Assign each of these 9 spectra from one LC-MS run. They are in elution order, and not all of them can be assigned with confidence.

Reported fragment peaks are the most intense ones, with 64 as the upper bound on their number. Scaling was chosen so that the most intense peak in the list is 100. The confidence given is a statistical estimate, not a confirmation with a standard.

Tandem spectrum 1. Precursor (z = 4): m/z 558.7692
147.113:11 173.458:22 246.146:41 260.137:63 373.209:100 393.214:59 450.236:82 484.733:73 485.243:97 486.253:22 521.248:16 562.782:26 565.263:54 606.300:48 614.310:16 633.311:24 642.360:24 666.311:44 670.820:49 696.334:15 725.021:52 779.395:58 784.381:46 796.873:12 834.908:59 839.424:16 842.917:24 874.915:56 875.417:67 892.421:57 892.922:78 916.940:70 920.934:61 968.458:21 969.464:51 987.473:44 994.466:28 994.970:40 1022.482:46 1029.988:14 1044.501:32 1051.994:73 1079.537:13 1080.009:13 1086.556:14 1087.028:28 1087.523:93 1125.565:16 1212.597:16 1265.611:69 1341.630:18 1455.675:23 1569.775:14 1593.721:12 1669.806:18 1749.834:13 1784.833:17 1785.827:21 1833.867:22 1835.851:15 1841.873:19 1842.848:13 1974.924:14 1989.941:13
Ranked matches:
* EVFGDTLNESRDPDRQPEK (confidence 99%)
Theoretical neutral mass: 2231.0455 Da
Cleavages seen: 14 of 18
Neutral mass: 2231.048 Da
Assignments:
147.113,y1
246.146,c2
260.137,z2
373.209,y3
393.214,c3
450.236,c4
484.733,z8²⁺
562.782,z9²⁺
565.263,c5
606.300,z10²⁺
633.311,c11²⁺
642.360,z5+H
666.311,c6
670.820,z11²⁺
696.334,z18³⁺
779.395,c7
784.381,z13²⁺
834.908,z14²⁺
874.915,c15²⁺
875.417,c15²⁺ isotope
892.421,z15²⁺
892.922,z15²⁺ isotope
920.934,z16²⁺
968.458,z8
969.464,z8+H
987.473,c17²⁺
994.466,z17²⁺
994.970,z17²⁺ isotope
1022.482,c9
1051.994,c18²⁺
1125.565,z9+H
1212.597,z10+H
1265.611,c11
1841.873,z16+H

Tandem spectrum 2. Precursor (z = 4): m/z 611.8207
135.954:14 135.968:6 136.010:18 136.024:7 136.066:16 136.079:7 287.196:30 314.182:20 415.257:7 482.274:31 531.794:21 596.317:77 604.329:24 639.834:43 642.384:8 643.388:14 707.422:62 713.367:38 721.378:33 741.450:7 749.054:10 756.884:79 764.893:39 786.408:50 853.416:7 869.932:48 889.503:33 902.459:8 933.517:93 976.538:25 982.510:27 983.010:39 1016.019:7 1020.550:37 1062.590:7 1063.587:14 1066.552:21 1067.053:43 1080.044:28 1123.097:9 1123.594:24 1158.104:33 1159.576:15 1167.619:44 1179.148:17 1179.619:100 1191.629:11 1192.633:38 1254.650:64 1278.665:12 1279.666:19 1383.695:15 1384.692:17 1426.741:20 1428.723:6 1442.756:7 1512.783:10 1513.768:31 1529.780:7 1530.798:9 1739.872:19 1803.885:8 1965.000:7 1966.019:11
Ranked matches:
* AQPAPKPEPSFSEYASVQVQRK (confidence 99%)
Theoretical neutral mass: 2443.2496 Da
Cleavages seen: 14 of 21
Neutral mass: 2443.254 Da
Assignments:
287.196,z2
314.182,c3
415.257,z3
482.274,c5
531.794,z9²⁺
596.317,z10²⁺
639.834,z11²⁺
642.384,z5
643.388,z5+H
707.422,c7
713.367,z12²⁺
741.450,z6
756.884,z13²⁺
786.408,z21³⁺
869.932,z15²⁺
902.459,c17²⁺
933.517,c9
982.510,z17²⁺
983.010,z17²⁺ isotope
1016.019,c19²⁺
1020.550,c10
1062.590,z9
1063.587,z9+H
1066.552,z19²⁺
1067.053,z19²⁺ isotope
1080.044,c20²⁺
1158.104,c21²⁺
1167.619,c11
1191.629,z10
1192.633,z10+H
1254.650,c12
1278.665,z11
1279.666,z11+H
1383.695,c13
1384.692,c13 isotope
1426.741,z12+H
1513.768,z13+H
1739.872,z15+H
1803.885,c17

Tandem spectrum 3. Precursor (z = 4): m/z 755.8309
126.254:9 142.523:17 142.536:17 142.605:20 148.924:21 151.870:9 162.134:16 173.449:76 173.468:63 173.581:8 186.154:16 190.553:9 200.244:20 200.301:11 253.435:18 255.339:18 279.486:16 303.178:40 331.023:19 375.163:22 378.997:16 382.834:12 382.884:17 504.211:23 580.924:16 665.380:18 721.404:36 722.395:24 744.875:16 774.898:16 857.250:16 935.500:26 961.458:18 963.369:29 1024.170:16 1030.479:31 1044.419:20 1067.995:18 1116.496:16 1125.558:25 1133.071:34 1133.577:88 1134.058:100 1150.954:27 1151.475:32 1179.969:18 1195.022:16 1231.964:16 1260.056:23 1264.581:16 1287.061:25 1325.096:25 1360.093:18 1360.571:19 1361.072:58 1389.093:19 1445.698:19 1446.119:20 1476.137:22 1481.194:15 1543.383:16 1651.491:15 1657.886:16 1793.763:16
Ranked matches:
* REFITGDVEPTDAESAWHSENEEEDK (confidence 90%)
Theoretical neutral mass: 3019.2955 Da
Cleavages seen: 9 of 25
Neutral mass: 3019.294 Da
Assignments:
303.178,c2
375.163,z3
504.211,z4
721.404,c6
935.500,c8
961.458,c17²⁺
963.369,z8
1150.954,z20²⁺
1195.022,c21²⁺
1360.093,z24²⁺
1446.119,c25²⁺

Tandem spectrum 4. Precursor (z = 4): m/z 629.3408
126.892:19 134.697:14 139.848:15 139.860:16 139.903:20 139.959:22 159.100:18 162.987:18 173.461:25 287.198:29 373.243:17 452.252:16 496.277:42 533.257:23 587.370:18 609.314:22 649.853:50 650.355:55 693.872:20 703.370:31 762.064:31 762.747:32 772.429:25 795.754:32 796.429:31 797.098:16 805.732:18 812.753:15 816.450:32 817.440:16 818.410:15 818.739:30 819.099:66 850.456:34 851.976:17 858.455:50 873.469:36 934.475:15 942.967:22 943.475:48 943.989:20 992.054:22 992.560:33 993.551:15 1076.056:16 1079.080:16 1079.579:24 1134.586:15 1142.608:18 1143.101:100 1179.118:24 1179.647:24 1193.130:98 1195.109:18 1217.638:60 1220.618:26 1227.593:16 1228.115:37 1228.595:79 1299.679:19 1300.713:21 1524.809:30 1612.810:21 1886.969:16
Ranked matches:
* ITEGDAVIGVASSGLHSNGFSLVRK (confidence 90%)
Theoretical neutral mass: 2513.3238 Da
Cleavages seen: 9 of 24
Neutral mass: 2513.334 Da
Assignments:
287.198,z2
496.277,z9²⁺
533.257,c5
649.853,z12²⁺
650.355,z12²⁺ isotope
703.370,c7
762.064,z23³⁺
795.754,c24³⁺
816.450,c8
850.456,z17²⁺
873.469,c9
992.054,z20²⁺
992.560,z9+H
1142.608,z23²⁺
1193.130,c24²⁺
1217.638,c13
1524.809,c16

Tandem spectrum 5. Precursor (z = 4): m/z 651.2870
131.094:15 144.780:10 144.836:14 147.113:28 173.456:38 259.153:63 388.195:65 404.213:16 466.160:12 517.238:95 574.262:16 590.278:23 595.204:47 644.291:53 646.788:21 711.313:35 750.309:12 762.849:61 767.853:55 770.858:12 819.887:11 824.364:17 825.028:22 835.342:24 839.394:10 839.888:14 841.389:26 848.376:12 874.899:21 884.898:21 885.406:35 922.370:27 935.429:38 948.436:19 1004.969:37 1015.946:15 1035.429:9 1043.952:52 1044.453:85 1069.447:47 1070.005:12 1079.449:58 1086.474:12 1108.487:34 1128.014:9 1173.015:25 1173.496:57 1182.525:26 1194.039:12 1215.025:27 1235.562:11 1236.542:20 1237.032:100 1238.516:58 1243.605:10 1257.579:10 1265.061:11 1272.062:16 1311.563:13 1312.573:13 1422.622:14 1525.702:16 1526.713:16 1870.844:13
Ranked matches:
* DSMDELFSHRGEIFSTC[+57.0215]GEEQK (confidence 99%)
Theoretical neutral mass: 2601.1112 Da
Cleavages seen: 18 of 21
Neutral mass: 2601.119 Da
Assignments:
131.094,z1
147.113,y1
259.153,z2
388.195,z3
404.213,y3
466.160,c4
517.238,z4
574.262,z5
590.278,c15³⁺
595.204,c5
646.788,c11²⁺
711.313,c12²⁺
750.309,y6
762.849,z13²⁺
767.853,c13²⁺
824.364,z21³⁺
825.028,c21³⁺
835.342,z7
841.389,c14²⁺
874.899,z15²⁺
884.898,c15²⁺
885.406,c15²⁺ isotope
922.370,z8
935.429,c16²⁺
948.436,z16²⁺
1004.969,z17²⁺
1043.952,c18²⁺
1044.453,c18²⁺ isotope
1069.447,z9
1079.449,c9
1108.487,c19²⁺
1173.015,c20²⁺
1182.525,z10
1235.562,c10
1237.032,c21²⁺
1311.563,z11
1312.573,z11+H
1525.702,z13+H
1526.713,z13+H isotope

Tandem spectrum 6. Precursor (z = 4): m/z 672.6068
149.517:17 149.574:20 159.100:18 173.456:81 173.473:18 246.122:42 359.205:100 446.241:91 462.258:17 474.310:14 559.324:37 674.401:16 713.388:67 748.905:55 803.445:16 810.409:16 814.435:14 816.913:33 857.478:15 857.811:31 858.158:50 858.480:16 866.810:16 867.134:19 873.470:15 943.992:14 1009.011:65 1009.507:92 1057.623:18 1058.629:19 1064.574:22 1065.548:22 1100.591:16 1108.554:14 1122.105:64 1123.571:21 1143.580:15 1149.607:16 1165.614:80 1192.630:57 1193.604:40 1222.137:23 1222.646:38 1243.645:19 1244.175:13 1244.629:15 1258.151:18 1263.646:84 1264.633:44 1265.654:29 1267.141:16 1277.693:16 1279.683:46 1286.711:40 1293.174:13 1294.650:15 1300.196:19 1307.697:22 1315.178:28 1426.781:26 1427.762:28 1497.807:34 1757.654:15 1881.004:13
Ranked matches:
* SVISFVC[+57.0215]RPEAGPTNRPMLISLDK (confidence 90%)
Theoretical neutral mass: 2686.3935 Da
Cleavages seen: 11 of 23
Neutral mass: 2686.398 Da
Assignments:
246.122,z2
359.205,z3
446.241,z4
462.258,y4
559.324,z5
713.388,z13²⁺
748.905,z14²⁺
803.445,z7
810.409,c7
816.913,c15²⁺
1009.011,c18²⁺
1009.507,c18²⁺ isotope
1065.548,c19²⁺
1122.105,c20²⁺
1165.614,c21²⁺
1192.630,c10
1222.137,c22²⁺
1222.646,c22²⁺ isotope
1263.646,c11
1279.683,c23²⁺
1426.781,z13+H
1497.807,z14+H

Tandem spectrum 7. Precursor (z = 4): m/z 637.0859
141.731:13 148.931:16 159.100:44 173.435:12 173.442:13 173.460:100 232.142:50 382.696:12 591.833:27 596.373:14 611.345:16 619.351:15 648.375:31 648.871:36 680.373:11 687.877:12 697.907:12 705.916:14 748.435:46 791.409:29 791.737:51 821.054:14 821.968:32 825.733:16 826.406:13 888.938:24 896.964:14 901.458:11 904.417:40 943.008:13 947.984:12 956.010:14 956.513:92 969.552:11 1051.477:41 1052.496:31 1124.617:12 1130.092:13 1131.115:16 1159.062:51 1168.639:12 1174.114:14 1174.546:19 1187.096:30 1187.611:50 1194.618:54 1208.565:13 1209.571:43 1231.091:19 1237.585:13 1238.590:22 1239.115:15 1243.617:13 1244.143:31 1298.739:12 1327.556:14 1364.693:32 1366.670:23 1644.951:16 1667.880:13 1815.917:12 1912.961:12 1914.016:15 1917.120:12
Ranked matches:
* GVDESGADRFTVLFPSGTPLPARR (confidence 90%)
Theoretical neutral mass: 2544.3085 Da
Cleavages seen: 9 of 23
Neutral mass: 2544.314 Da
Assignments:
159.100,z1
591.833,z11²⁺
596.373,z5
648.375,z12²⁺
648.871,z12²⁺ isotope
697.907,z13²⁺
748.435,z14²⁺
791.737,z22³⁺
821.968,z15²⁺
904.417,c9
1051.477,c10
1187.096,z22²⁺
1194.618,c23²⁺
1364.693,c13
1914.016,z17

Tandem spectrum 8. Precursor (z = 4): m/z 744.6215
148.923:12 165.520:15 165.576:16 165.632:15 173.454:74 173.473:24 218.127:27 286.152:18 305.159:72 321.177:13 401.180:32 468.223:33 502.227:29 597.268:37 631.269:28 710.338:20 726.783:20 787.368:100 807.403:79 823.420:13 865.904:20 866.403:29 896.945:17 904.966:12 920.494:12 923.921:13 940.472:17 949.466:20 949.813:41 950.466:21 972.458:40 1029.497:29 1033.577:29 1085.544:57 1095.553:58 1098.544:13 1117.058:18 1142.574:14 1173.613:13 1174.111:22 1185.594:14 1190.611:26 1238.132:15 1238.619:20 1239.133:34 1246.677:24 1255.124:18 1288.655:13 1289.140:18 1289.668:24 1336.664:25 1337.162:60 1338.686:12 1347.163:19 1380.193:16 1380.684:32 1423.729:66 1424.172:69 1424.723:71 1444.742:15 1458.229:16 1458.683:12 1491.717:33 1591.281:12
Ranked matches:
* NGPDTERLPTSHTC[+57.0215]FNVLLLPEYSSK (confidence 99%)
Theoretical neutral mass: 2974.4495 Da
Cleavages seen: 16 of 25
Neutral mass: 2974.457 Da
Assignments:
218.127,z2
286.152,c3
305.159,z3
321.177,y3
401.180,c4
468.223,z4
502.227,c5
597.268,z5
631.269,c6
710.338,y6
787.368,c7
807.403,z7
823.420,y7
865.904,c15²⁺
866.403,c15²⁺ isotope
920.494,z8
949.466,c25³⁺
972.458,c17²⁺
1033.577,z9
1085.544,c19²⁺
1095.553,z19²⁺
1098.544,c10
1173.613,z20²⁺
1174.111,z20²⁺ isotope
1185.594,c11
1190.611,c21²⁺
1238.132,z21²⁺
1246.677,z11
1255.124,c22²⁺
1288.655,z22²⁺
1336.664,c23²⁺
1337.162,c23²⁺ isotope
1380.193,c24²⁺
1380.684,c24²⁺ isotope

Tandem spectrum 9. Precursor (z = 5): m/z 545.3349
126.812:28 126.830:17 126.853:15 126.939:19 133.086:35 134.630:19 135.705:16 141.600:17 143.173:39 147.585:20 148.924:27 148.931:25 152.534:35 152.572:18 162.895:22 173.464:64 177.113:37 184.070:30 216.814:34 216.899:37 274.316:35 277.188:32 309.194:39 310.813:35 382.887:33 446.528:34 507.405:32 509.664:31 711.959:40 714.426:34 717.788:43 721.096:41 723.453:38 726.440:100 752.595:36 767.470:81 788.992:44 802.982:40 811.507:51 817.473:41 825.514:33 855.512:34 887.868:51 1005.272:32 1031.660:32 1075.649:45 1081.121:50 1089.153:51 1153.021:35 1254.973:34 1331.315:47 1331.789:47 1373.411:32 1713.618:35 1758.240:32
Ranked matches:
* DGLLVFFFLIVPLVAAAIFLFIKR (confidence 35%)
Neutral mass: 2721.638 Da
Assignments:
1031.660,z18²⁺

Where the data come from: Sample from Mus musculus. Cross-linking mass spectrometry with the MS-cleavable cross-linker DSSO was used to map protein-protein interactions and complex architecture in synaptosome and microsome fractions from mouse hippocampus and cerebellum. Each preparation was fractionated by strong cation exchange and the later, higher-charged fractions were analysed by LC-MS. Experimental condition: run type: fraction series; strain: C57BL/6; material: cerebellum; extract: synaptosome fraction; treatment: DSSO cross-linking; fraction: SCX fraction 17. For digestion, trypsin was used. Fragmentation: ETD; instrument: LTQ Orbitrap Elite.